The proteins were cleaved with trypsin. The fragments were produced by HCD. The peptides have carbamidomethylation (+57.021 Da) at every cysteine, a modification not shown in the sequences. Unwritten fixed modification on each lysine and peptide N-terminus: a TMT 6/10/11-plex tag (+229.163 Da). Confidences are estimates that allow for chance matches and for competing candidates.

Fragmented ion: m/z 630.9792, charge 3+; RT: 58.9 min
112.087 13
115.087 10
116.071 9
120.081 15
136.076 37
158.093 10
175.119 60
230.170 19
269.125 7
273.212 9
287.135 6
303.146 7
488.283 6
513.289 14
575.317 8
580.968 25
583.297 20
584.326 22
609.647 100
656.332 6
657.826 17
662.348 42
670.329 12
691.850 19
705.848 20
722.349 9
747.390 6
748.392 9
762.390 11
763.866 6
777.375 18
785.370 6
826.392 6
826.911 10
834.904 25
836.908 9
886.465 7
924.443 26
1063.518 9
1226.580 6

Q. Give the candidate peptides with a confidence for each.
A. {"AM(+15.99)EAYRFDSSALER": 0.99}

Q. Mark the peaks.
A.
imm(R-NH3): 112.09
imm(F): 120.08
imm(Y): 136.08
y1-NH3: 158.09
y1: 175.12
whole tag: 230.17
a1: 273.21
y2-NH3: 287.14
y4: 488.28
b3-CH4SO: 513.29
y5: 575.32
b4-CH4SO: 584.33
precursor-CH4SO³⁺: 609.65
y11²⁺: 657.83
y6: 662.35
y12²⁺: 722.35
b5-CH4SO: 747.39
y7: 777.38
y8: 924.44
y9-NH3: 1063.52
y10-NH3: 1226.58

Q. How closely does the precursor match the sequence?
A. The error is +0.7 ppm, given a calculated m/z of 630.9788.

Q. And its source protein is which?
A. ATPase family AAA domain-containing protein 3A homolog (bor, Q9VEX6), residues 50 to 63.

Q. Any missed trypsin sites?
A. Yes, 1; the enzyme did not cut after R6.

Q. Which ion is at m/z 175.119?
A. The ion observed at m/z 175.119 is y1. It represents the last residue (R), charge 1+.